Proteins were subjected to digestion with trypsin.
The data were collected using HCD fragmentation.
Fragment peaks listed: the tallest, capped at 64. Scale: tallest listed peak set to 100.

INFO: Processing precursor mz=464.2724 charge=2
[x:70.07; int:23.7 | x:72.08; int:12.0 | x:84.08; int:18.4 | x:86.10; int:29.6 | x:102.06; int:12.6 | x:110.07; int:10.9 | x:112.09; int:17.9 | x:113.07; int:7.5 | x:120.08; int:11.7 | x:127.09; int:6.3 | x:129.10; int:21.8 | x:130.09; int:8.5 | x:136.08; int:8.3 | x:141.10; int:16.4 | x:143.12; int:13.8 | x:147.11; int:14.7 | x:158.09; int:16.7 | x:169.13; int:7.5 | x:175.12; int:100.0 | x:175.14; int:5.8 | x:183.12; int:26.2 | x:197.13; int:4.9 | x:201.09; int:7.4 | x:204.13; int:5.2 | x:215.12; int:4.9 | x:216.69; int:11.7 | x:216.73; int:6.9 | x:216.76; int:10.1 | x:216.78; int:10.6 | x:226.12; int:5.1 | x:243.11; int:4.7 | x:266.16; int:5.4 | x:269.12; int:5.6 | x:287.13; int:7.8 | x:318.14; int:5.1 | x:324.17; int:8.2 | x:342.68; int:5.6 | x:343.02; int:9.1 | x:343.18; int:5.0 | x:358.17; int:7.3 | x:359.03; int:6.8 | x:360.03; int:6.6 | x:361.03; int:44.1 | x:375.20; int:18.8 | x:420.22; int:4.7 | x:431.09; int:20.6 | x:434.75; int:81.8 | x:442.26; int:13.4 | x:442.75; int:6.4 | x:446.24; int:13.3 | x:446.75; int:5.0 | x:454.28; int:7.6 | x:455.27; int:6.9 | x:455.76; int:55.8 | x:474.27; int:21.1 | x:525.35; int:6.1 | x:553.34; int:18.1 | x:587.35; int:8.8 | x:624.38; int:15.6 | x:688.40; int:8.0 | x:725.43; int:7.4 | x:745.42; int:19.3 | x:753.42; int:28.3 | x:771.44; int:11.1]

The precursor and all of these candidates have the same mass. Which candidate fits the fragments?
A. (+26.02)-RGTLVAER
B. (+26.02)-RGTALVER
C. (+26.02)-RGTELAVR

A ((+26.02)-RGTLVAER).

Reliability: strong
Ions assigned: {"175.12": "y1", "375.20": "y3", "474.27": "y4", "587.35": "y5", "688.40": "y6", "745.42": "y7", "183.12": "b1", "454.28": "b4", "553.34": "b5", "624.38": "b6", "753.42": "b7", "158.09": "y1-NH3", "287.13": "y2-NH3", "358.17": "y3-NH3", "324.17": "b3-NH3", "525.35": "a5", "725.43": "a7", "455.76": "precursor-NH3²⁺", "201.09": "AE internal", "72.08": "immonium V", "86.10": "immonium L/I", "102.06": "immonium E", "112.09": "immonium R-NH3"}